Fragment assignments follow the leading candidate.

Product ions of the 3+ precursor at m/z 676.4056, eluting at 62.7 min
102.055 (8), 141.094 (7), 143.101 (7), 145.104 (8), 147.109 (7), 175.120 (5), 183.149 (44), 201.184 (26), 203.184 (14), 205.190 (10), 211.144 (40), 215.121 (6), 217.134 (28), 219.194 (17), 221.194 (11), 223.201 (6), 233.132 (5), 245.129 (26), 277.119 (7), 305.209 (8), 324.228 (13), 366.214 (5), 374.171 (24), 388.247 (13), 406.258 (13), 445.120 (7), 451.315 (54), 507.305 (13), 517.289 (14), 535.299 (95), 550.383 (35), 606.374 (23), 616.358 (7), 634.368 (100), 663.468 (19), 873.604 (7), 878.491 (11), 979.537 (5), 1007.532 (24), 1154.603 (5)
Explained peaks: 102.055 Imm-E, 183.149 int PL-CO, 211.144 int PL, 217.134 int PF-CO, 245.129 int PF, 277.119 int FE, 305.209 cleaved tag, 324.228 int PLL, 374.171 int PFE, 406.258 b1, 451.315 y1, 507.305 a2, 517.289 b2-H2O, 535.299 b2, 550.383 y2, 606.374 a3, 616.358 b3-H2O, 634.368 b3, 663.468 y3, 873.604 y5, 878.491 b5, 979.537 a6, 1007.532 b6, 1154.603 b7
Top hit: (+304.21)-TEVPFEFPLLVK(+304.21)
Certainty: confident
Close rivals: n/a
PTMs: an iTRAQ 8-plex tag on the N-terminus and an iTRAQ 8-plex tag on K12
Calculated mass: 2026.1964 Da
Error: -0.7 ppm
Cleavages seen: 9 of 11
Residues whose order the peaks leave open: P4-F5, P8-L9

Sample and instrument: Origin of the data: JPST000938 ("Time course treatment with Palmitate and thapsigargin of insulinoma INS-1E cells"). Source organism: Rattus rattus. Recorded for this sample: material: INS-1E insulinoma cells; strain: INS-1E. The digestion used trypsin. Measured on LTQ Orbitrap Velos (HCD).